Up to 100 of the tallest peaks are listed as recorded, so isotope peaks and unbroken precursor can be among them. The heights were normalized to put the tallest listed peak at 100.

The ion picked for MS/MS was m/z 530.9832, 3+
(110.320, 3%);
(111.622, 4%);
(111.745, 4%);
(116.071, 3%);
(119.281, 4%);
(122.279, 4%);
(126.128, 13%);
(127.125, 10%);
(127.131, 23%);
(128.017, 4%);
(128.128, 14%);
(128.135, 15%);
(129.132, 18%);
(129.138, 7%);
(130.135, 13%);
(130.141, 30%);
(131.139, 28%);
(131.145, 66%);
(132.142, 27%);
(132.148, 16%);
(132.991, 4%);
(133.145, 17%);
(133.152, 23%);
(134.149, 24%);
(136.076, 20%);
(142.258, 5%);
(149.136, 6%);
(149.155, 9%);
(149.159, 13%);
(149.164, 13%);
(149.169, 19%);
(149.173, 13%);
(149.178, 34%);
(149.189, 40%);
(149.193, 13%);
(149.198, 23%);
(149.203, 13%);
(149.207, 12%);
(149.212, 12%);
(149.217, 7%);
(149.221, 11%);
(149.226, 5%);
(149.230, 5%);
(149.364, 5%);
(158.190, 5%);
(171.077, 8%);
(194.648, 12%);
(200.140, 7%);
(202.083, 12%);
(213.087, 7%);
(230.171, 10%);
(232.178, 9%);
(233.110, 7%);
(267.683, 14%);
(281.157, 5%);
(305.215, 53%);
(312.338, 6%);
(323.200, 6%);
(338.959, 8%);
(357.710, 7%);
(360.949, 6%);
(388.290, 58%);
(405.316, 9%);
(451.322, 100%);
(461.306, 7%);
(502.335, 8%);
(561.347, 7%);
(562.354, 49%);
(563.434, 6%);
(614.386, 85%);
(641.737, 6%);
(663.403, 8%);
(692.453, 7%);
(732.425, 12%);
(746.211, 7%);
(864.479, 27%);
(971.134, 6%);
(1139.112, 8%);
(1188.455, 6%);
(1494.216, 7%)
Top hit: K(tmtpro)ETSNLYK(tmtpro) (confidence 0.80)
Observed mass: 1589.928 Da
Annotation:
ion	m/z
y1	451.322
y2	614.386
tag reporter	131.145
cleaved tag	305.215
b2	562.354
tag reporter	130.141
tag reporter	131.139
b5	864.479
tag reporter	132.142
tag reporter	134.149
tag reporter	133.152
tag reporter	127.131
imm Y	136.076
tag reporter	129.132
tag reporter	133.145
tag reporter	132.148
tag reporter	128.135
tag reporter	128.128
tag reporter	130.135
tag reporter	126.128
b4-H2O	732.425
tag reporter	127.125
a1	405.316
b3	663.403
tag reporter	129.138
b3-H2O++	323.200

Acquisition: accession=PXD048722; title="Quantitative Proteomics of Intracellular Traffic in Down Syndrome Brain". Species sampled: Mus musculus. Experimental condition: strain: Ts65Dn x B6C3F1 offspring; material: cerebral cortex synaptic fraction; extract: Triton-insoluble synaptic fraction. Proteins were cut into peptides with trypsin. What were the spectra measured on? Orbitrap Fusion.